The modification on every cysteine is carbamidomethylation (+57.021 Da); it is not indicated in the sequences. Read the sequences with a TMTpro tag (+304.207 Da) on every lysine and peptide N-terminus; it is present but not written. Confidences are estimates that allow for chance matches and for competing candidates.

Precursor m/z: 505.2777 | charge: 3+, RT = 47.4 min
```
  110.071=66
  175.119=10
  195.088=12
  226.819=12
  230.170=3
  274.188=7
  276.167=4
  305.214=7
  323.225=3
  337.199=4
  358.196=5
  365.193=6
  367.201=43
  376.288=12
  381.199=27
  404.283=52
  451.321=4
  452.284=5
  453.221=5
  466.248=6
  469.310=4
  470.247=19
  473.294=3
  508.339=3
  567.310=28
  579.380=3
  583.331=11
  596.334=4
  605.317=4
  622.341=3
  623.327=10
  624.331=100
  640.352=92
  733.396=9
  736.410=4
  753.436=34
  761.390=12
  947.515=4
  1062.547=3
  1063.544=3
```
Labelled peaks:
624.33  b3
640.35  y6
110.07  Imm-H
753.44  y7
567.31  b2
381.20  b4++
470.25  y4
761.39  b4
195.09  internal GH
583.33  y5
623.33  y6-NH3
175.12  y1
733.40  a4
305.21  whole tag
365.19  internal GHIG
466.25  b6++
452.28  b1
453.22  y4-NH3
736.41  y7-NH3
276.17  y2
596.33  a3
947.52  y9
1063.54  y10 iso1
622.34  y6-H2O
1062.55  y10
Sequence: FDGHIGIGHTR (0.99)
Modifications: only the fixed ones
Elemental formula: C61[13C]7H105N19[15N]2O18
Calculated mass: 1512.8122 Da
Precursor error: -0.6 ppm
Backbone bonds with an ion: 9 of 10
Taxon: Bdellovibrio bacteriovorus
Residues whose order the peaks leave open: G8-H9

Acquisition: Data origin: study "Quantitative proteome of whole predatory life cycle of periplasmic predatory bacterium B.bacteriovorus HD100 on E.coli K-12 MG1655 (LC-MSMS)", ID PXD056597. The sample was prepared from Bdellovibrio bacteriovorus HD100. Recorded for this sample: strain: HD100 and K-12 MG1655; material: cell pellet; genotype: wild type; medium: Ca/HEPES buffer. Digestion: trypsin. Measurements were performed with Orbitrap Fusion Lumos as the instrument.